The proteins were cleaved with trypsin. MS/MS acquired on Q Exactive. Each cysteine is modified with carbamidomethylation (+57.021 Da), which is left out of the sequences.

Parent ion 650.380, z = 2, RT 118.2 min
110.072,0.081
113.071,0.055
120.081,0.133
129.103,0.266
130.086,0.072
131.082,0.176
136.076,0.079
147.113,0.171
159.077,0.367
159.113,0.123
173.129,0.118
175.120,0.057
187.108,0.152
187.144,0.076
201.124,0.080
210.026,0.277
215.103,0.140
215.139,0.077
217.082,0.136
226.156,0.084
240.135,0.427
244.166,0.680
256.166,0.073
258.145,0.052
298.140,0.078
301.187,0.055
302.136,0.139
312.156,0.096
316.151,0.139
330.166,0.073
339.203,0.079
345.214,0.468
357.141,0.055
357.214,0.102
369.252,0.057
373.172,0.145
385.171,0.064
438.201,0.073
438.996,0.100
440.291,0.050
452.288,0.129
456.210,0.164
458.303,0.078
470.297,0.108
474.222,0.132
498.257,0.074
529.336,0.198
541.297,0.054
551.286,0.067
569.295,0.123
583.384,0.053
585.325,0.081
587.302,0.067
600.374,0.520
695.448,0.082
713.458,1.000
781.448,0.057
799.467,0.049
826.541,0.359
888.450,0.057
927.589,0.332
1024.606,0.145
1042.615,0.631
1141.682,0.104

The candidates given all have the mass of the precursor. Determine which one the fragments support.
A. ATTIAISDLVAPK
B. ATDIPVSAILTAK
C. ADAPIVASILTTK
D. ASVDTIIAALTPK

Answer: D, ASVDTIIAALTPK. Matched fragment ions of the b and y series: 2 for A, 2 for B, 1 for C and 16 for D.

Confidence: 0.99
Peak assignments:
- y7, 713.46
- y2, 244.17
- y10, 1042.62
- y6, 600.37
- y3, 345.21
- b3-18, 240.14
- b2, 159.08
- y8, 826.54
- y9, 927.59
- y1-18, 129.10
- y5, 529.34
- a2, 131.08
- y1, 147.11
- b5-18, 456.21
- int(SV), 187.11
- b4, 373.17
- y10-18, 1024.61
- int(VD), 215.10
- int(SVD), 302.14
- int(VDT), 316.15
- int(DT), 217.08
- b5, 474.22
- int(SV-28), 159.11
- b6-18, 569.30
- y11, 1141.68
- int(AALT), 357.21
- int(DTI-18), 312.16
- y2-18, 226.16
- y7-18, 695.45
- int(VDT-18), 298.14
- y4, 458.30
- int(TI), 215.14
- int(TI-28), 187.14
- int(DTI), 330.17
- int(IAA), 256.17
- y1-17, 130.09
- b6, 587.30
- int(IIAA), 369.25
- b3, 258.15
- y4-18, 440.29